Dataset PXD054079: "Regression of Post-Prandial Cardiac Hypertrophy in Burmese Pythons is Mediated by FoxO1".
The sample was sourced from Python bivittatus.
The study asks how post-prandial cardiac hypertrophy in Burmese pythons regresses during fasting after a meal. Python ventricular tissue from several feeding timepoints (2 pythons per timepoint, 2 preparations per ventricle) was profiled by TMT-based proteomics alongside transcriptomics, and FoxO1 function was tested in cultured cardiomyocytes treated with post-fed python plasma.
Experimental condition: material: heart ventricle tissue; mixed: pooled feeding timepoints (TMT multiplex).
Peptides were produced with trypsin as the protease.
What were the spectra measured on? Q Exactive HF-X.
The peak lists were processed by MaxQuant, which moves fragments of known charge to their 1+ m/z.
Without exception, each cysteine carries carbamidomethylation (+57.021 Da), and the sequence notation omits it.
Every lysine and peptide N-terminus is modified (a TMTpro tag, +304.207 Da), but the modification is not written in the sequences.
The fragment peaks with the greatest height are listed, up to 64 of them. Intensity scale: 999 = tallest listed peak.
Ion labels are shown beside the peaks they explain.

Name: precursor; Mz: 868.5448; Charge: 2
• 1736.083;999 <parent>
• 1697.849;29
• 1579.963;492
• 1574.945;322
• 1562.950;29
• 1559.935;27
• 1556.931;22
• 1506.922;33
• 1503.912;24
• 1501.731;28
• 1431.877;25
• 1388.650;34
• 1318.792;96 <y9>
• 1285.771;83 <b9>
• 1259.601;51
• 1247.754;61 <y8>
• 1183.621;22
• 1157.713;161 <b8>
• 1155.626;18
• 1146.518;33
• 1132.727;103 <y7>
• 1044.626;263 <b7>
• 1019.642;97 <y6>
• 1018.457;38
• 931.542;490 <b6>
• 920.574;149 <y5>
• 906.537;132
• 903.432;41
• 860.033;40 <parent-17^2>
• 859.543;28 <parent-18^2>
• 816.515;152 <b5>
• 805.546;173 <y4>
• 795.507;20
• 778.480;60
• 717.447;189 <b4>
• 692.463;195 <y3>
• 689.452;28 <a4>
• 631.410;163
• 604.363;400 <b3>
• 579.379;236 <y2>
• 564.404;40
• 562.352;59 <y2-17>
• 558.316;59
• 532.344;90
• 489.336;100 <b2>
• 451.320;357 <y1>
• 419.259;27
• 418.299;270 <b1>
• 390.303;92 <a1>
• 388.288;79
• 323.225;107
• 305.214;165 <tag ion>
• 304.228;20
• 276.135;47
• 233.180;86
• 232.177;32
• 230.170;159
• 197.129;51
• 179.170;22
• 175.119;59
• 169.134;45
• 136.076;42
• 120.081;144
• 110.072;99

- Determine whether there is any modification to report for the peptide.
  No, nothing to report.

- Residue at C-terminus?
  Lysine, K.

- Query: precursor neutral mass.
  Mass (neutral) 1735.075 Da, computed as (m/z − 1.00728) × 2.

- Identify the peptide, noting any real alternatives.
  LADIVDIIQK
Estimated confidence: almost certain, 99%
Also possible: none in contention

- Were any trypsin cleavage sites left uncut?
  Missed sites: 0.

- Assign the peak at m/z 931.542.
  m/z: 931.542 | Ion: b6 | Description: the first 6 residues (LADIVD), charge 1+

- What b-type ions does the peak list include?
  b1, b2, b3, b4, b5, b6, b7, b8 and b9.